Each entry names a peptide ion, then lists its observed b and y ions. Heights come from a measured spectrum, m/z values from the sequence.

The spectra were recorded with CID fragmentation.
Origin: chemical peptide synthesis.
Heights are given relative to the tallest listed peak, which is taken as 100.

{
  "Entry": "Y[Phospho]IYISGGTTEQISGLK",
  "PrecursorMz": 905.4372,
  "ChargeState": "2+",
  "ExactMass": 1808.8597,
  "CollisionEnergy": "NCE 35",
  "productMz": [1177.606, 520.184, 1090.574, 1290.690, 633.268, 727.380, 1033.552, 875.483, 720.300, 357.121, 774.436, 645.393, 777.322, 404.250, 834.343, 976.531, 1406.624, 1453.753, 517.334, 589.307, 645.849, 935.391, 1165.481, 1293.540, 1663.761, 1566.837, 317.218, 783.922, 1036.439, 1493.656, 1550.677, 545.791],
  "intensity": [100, 68, 59, 52, 50, 41, 32, 31, 22, 20, 18, 16, 16, 14, 14, 13, 12, 12, 11, 9, 8, 8, 8, 8, 7, 5, 4, 4, 4, 4, 4, 3],
  "ion": ["y12", "b3", "y11", "y13", "b4", "y14++", "y10", "y8", "b5", "b2", "y7", "y6", "b6", "y4", "b7", "y9", "b12", "y14", "y5", "y12++", "y13++", "b8", "b10", "b11", "b15", "y15", "y3", "y15++", "b9", "b13", "b14", "y11++"]
}

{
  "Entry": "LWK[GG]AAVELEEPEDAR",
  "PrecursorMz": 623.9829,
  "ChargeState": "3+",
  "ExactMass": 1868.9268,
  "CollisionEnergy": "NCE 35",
  "productMz": [587.278, 716.321, 577.814, 642.335, 845.364, 785.889, 294.143, 513.293, 783.451, 912.494, 479.727, 246.156, 542.309, 684.383, 544.249, 1025.578, 300.171, 1154.620, 1283.663, 361.183, 456.751, 490.226, 613.346, 958.448, 593.783, 812.896, 271.658, 358.664, 423.185, 664.820, 755.383, 848.415, 878.929, 392.229, 690.862, 1087.490],
  "intensity": [100, 42, 35, 34, 29, 26, 20, 19, 17, 17, 13, 9, 8, 8, 7, 7, 6, 6, 6, 5, 5, 5, 5, 5, 4, 4, 3, 3, 3, 3, 2, 2, 2, 1, 1, 1],
  "ion": ["y5", "y6", "b9++", "b10++", "y7", "y13++", "y5++", "b8++", "b6", "b7", "y8++", "y2", "b3", "b5", "y9++", "b8", "b2", "b9", "b10", "y3", "b7++", "y4", "b4", "y8", "y10++", "b13++", "b3++", "y6++", "y7++", "y12++", "b12++", "b14++", "y14++", "b6++", "b11++", "y9"]
}

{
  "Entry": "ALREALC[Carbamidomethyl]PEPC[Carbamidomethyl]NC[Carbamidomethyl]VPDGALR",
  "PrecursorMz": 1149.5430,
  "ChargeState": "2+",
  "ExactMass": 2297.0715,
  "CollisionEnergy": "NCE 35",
  "productMz": [1882.824, 1258.567, 416.262, 1040.519, 1484.662, 1670.745, 628.341, 1644.693, 814.424, 1057.482, 1828.814, 786.342, 1114.024, 1757.777, 1411.646, 470.272, 654.393, 1571.676, 1957.856, 727.410, 887.440, 911.477, 1005.945, 1062.487, 979.432, 1001.483, 1297.603, 1939.846, 541.309, 914.911, 1387.609],
  "intensity": [100, 64, 60, 54, 29, 15, 12, 11, 8, 8, 8, 6, 6, 6, 5, 4, 4, 4, 4, 3, 3, 3, 3, 3, 2, 2, 2, 2, 1, 1, 1],
  "ion": ["b16", "y11", "y4", "b9", "y13", "b14", "y6", "y14", "b7", "y18++", "y16", "b13++", "y19++", "y15", "b12", "b4", "b6", "b13", "y17", "y7", "y8", "b8", "b18++", "b19++", "y17++", "y9", "b11", "b17", "b5", "y16++", "y12"]
}

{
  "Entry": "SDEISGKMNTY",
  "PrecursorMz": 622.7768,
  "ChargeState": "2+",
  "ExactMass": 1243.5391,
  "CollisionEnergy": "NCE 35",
  "productMz": [800.361, 532.225, 332.109, 445.193, 713.329, 1063.472, 913.445, 962.425, 203.066, 283.129, 521.747, 848.382, 717.341, 182.081, 397.172, 528.212, 589.246, 656.307, 400.684, 1042.487, 481.716, 457.226, 579.261],
  "intensity": [100, 80, 41, 39, 39, 22, 18, 17, 12, 12, 9, 9, 8, 7, 5, 5, 5, 5, 4, 4, 3, 1, 1],
  "ion": ["y7", "b5", "b3", "b4", "y6", "b10", "y8", "b9", "b2", "y2", "y9++", "b8", "b7", "y1", "y3", "y4", "b6", "y5", "y7++", "y9", "b9++", "y8++", "y10++"]
}

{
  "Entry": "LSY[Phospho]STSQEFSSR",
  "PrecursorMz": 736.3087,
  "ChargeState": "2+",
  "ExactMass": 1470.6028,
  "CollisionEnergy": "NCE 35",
  "productMz": [840.385, 625.294, 496.251, 1028.464, 941.432, 753.353, 349.183, 679.767, 1271.494, 444.153, 976.366, 847.323, 1123.434, 531.185, 636.251, 719.265, 262.151, 1358.526, 632.233, 1210.466, 471.220, 1297.498, 377.180],
  "intensity": [100, 93, 92, 90, 67, 61, 60, 40, 29, 28, 25, 23, 21, 20, 20, 17, 14, 7, 6, 6, 2, 2, 1],
  "ion": ["y7", "y5", "y4", "y9", "y8", "y6", "y3", "y11++", "y10", "b3", "b8", "b7", "b9", "b4", "y10++", "b6", "y2", "y11", "b5", "b10", "y8++", "b11", "y6++"]
}

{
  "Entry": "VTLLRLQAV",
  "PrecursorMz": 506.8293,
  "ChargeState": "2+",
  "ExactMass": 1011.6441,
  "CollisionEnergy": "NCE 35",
  "productMz": [448.290, 824.535, 812.535, 406.771, 699.451, 586.367, 189.123, 696.477, 895.572, 583.393, 201.123, 412.771, 430.266, 457.295, 427.292, 913.583, 317.182, 314.207, 348.742],
  "intensity": [100, 60, 49, 28, 26, 22, 18, 16, 15, 14, 13, 12, 12, 10, 8, 7, 4, 3, 3],
  "ion": ["b8++", "b7", "y7", "y7++", "y6", "y5", "y2", "b6", "b8", "b5", "b2", "b7++", "y4", "y8++", "b4", "y8", "y3", "b3", "b6++"]
}

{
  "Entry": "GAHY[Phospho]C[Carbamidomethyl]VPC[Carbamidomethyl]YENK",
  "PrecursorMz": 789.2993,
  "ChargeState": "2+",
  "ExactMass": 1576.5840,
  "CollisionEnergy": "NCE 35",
  "productMz": [810.345, 768.253, 725.270, 1069.444, 1312.474, 1317.443, 509.154, 669.185, 553.262, 1025.337, 1188.400, 713.292, 909.413, 716.247, 261.156, 266.125, 390.198, 659.225, 760.789, 865.306, 1431.486, 656.741],
  "intensity": [100, 90, 82, 15, 15, 13, 11, 10, 9, 8, 8, 7, 7, 6, 5, 4, 3, 3, 3, 3, 3, 1],
  "ion": ["y6", "b6", "y10++", "y8", "y9", "b10", "b4", "b5", "y4", "b8", "b9", "y5", "y7", "b11++", "y2", "b3", "y3", "b10++", "y11++", "b7", "b11", "y9++"]
}

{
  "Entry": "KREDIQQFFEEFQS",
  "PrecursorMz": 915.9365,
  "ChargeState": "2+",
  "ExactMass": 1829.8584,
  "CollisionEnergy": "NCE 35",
  "productMz": [863.415, 799.386, 1045.542, 898.474, 770.416, 1192.611, 1321.654, 1450.696, 529.273, 725.852, 642.357, 1597.765, 786.330, 661.330, 381.177, 639.262, 933.399, 1061.457, 1189.516, 1302.600, 596.809, 851.889, 285.203, 414.246, 510.219, 523.275, 1702.771],
  "intensity": [100, 39, 31, 28, 23, 22, 19, 17, 16, 14, 12, 8, 7, 6, 4, 3, 3, 3, 3, 3, 2, 2, 1, 1, 1, 1, 1],
  "ion": ["b13++", "b12++", "b8", "b7", "b6", "b9", "b10", "b11", "b4", "b11++", "b5", "b12", "y6", "b10++", "y3", "y5", "y7", "y8", "y9", "y10", "b9++", "y13++", "b2", "b3", "y4", "b8++", "y13"]
}

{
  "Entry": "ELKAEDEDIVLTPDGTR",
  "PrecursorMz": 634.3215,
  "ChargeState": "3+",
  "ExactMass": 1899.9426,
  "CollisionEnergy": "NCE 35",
  "productMz": [545.268, 678.848, 646.315, 571.309, 759.400, 522.248, 1043.489, 1142.558, 858.468, 429.738, 371.229, 930.405, 273.138, 323.661, 333.188, 380.203, 448.215, 486.280, 276.167, 442.266, 465.706, 608.314, 686.336, 765.868, 815.378, 886.457, 1255.642, 628.324, 813.399, 829.915, 1356.689],
  "intensity": [100, 80, 70, 55, 54, 24, 24, 18, 17, 11, 10, 10, 8, 7, 6, 6, 4, 4, 3, 3, 3, 3, 3, 3, 3, 3, 3, 1, 1, 1, 1],
  "ion": ["y5", "b12++", "y6", "b5", "y7", "b9++", "b9", "b10", "y8", "y8++", "b3", "b8", "y5++", "y6++", "y3", "y7++", "y4", "y9++", "y2", "b4", "b8++", "y11++", "b6", "y14++", "b7", "y16++", "b11", "b11++", "b15++", "y15++", "b12"]
}